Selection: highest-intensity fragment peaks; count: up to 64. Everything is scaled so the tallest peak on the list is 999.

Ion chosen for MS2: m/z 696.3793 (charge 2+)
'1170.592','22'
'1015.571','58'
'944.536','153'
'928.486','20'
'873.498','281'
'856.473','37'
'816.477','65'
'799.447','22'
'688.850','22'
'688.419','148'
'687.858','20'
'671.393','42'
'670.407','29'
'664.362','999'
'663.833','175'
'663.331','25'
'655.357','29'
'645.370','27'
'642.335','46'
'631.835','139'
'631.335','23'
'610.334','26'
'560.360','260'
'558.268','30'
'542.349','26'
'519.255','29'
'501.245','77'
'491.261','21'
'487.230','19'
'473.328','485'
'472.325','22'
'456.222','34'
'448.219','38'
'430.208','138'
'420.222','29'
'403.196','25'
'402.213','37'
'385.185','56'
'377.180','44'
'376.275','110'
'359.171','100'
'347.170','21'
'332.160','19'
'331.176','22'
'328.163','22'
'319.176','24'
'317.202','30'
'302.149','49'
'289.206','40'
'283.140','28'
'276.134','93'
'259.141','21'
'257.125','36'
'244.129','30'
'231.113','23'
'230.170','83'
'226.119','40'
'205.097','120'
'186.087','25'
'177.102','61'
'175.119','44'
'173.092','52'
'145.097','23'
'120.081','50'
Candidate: GFATAAGQQSPK[TMT6plex]
Confidence: 99%
Molecular formula: C58[13C]4H99N16[15N]O19 | Mass error: +2.4 ppm | Share of listed intensity explained: 59% | Cleavages seen: 10 of 11 | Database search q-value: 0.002 | Protein match: ABC transporter substrate-binding protein (DQK91_19555, A0A6P1ZEQ2) | Residues: 310-321 | Observed mass: 1390.744 Da | Residues whose order the peaks leave open: G1-F2
Annotated peaks:
120.081: imm(F)
145.097: int. AT-CO
173.092: int. AT
177.102: a2+
186.087: int. GQ
205.097: b2+
226.119: int. ATA-H2O
230.170: intact tag
244.129: int. ATA
257.125: int. QQ
276.134: b3+
328.163: int. AAGQ
359.171: b4-H2O+
376.275: y1+
377.180: b4+
385.185: int. AGQQ
420.222: a5+
430.208: b5-H2O+
448.219: b5+
473.328: y2+
491.261: a6+
501.245: b6-H2O+
519.255: b6+
542.349: y3-H2O+
558.268: b7-H2O+
560.360: y3+
670.407: y4-H2O+
671.393: y4-NH3+
687.858: precursor-NH3++
688.419: y4+
799.447: y5-NH3+
816.477: y5+
856.473: y6-NH3+
873.498: y6+
944.536: y7+
1015.571: y8+

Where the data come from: The sample was taken from Oceanidesulfovibrio marinus. The sample: run type: fraction series; strain: CS1; material: cells. The protease here was trypsin. Tandem mass spectra were obtained on Q Exactive Plus by means of HCD fragmentation.